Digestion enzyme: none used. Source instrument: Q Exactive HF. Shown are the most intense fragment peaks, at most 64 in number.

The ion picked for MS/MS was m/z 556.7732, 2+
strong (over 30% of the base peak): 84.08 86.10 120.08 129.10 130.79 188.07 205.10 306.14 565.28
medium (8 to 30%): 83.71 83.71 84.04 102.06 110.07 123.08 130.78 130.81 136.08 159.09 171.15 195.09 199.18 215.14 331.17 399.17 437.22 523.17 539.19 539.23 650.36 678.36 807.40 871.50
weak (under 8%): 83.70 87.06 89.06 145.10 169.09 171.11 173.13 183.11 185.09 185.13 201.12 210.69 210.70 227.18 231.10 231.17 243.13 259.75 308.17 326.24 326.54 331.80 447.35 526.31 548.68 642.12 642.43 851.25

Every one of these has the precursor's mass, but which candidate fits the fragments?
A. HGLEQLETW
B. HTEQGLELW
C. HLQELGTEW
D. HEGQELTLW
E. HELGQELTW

A fits best. Count of matched b and y ions: 8 for A, 1 for B, 2 for C, 1 for D and 5 for E.

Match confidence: 99%
Fragment assignments: 84.04 = imm. E-H2O, 86.10 = imm. L/I, 102.06 = imm. E, 110.07 = imm. H, 159.09 = imm. W, 195.09 = b2, 205.10 = y1, 306.14 = y2, 308.17 = b3, 331.17 = b6-NH3++, 437.22 = b4, 565.28 = b5, 650.36 = a6, 678.36 = b6, 807.40 = b7